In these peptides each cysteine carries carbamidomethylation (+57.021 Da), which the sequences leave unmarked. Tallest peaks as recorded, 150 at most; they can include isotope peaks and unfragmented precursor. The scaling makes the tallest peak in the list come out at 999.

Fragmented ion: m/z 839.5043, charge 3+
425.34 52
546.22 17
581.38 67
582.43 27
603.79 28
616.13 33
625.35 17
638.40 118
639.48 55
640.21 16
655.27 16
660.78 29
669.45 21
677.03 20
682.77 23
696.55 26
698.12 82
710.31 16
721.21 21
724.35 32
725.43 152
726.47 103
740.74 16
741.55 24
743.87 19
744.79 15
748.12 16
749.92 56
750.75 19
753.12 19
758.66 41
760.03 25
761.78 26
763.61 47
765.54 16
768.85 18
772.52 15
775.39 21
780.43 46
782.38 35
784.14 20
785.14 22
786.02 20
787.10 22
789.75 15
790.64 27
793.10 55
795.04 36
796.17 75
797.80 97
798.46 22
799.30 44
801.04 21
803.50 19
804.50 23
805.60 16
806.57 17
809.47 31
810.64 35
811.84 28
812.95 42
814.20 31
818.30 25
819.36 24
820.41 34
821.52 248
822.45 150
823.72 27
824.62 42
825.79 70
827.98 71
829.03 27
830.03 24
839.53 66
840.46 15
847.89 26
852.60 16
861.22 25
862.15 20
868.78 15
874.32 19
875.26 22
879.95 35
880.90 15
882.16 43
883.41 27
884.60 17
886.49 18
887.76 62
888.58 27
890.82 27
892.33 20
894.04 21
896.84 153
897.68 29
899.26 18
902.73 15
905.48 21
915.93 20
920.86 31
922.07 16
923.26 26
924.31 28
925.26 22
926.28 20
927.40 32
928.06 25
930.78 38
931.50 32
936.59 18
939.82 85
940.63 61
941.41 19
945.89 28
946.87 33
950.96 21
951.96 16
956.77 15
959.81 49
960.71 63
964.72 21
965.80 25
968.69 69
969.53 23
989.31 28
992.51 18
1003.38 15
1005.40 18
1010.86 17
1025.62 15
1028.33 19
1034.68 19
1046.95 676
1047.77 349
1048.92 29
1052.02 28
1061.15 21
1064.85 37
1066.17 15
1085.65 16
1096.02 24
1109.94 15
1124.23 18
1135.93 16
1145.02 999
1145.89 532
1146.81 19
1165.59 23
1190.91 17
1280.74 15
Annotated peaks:
y4: 425.34
y5: 581.38
y6: 638.40
y7: 725.43
b16^2: 698.12
b18^2: 797.80
b20^2: 896.84
b21^2: 939.82
b23^2: 1046.95
b25^2: 1145.02
y5 isotope: 582.43
y6 isotope: 639.48
Interpretation: KAALVASVLGVGSALGAQVVSGRPVPL - 0.45; or another sequence or form - 0.55
Neutral mass: 2515.491 Da

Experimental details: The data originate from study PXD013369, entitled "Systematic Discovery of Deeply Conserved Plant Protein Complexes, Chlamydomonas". The sample originates from Chlamydomonas reinhardtii. Sample conditions: run type: fraction series; strain: UTEX 2337 (cell wall-less); material: whole cells; extract: nuclear extract (CelLytic PN kit); method: size exclusion fractionation (BioSep-SEC-s4000), Orbitrap Fusion; fraction: 27. Proteolytic enzyme: trypsin. Expect fragment mass errors of up to 0.5 m/z.